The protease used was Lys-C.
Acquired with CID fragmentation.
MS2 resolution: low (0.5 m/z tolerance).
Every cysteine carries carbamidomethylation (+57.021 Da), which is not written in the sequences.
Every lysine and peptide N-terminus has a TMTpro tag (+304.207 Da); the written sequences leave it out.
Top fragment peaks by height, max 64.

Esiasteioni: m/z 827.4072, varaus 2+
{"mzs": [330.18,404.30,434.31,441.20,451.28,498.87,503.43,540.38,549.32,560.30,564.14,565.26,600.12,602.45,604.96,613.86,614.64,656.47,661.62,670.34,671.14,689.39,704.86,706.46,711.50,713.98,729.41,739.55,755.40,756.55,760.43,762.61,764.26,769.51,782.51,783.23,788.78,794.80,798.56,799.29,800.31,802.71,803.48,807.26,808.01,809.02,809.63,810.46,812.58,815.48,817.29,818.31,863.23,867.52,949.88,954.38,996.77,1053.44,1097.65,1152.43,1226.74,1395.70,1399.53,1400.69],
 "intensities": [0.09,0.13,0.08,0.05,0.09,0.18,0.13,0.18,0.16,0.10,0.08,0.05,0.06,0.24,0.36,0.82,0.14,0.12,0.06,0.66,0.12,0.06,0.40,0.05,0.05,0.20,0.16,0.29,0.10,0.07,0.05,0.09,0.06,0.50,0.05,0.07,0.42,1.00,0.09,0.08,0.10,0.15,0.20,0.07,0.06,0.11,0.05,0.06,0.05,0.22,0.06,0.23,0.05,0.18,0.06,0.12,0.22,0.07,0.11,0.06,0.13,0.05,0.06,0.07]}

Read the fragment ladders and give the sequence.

Converting the precursor at m/z 827.4072 (2+) to neutral mass gives 1652.800 Da.

With a proton (1.007) as the starting point, the b ladder from the N-terminus reads:
b1 404.30: +403.29 = V with the terminal +304.21
b2 503.43: +99.13 = V
b3 602.45: +99.02 = V
b4 739.55: +137.10 = H
b5 867.52: +127.97 = Q
b6 996.77: +129.25 = E
b7 1097.65: +100.88 = T
b8 1226.74: +129.09 = E
Last b ion to whole peptide (MH+, less water): 409.06 = an unread stretch

These steps get as far as VVVHQETE<409.06>, leaving the gaps open.

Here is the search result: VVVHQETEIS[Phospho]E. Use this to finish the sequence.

IS[Phospho]E weighs 409.125, for the gap of 409.06.
Total: 1652.798 Da calculated, 1652.800 Da from the precursor.

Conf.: very high
What each peak is: 330.18 -> y3-H3PO4; 404.30 -> b1; 434.31 -> b5²⁺; 498.87 -> b6²⁺; 503.43 -> b2; 560.30 -> y5-H3PO4; 602.45 -> b3; 613.86 -> b8²⁺; 670.34 -> b9²⁺; 689.39 -> y6-H3PO4; 704.86 -> b10-H3PO4²⁺; 711.50 -> a4; 739.55 -> b4; 817.29 -> y7-H3PO4; 818.31 -> p-H2O²⁺; 867.52 -> b5; 954.38 -> y8-H3PO4; 996.77 -> b6; 1053.44 -> y9-H3PO4; 1097.65 -> b7; 1226.74 -> b8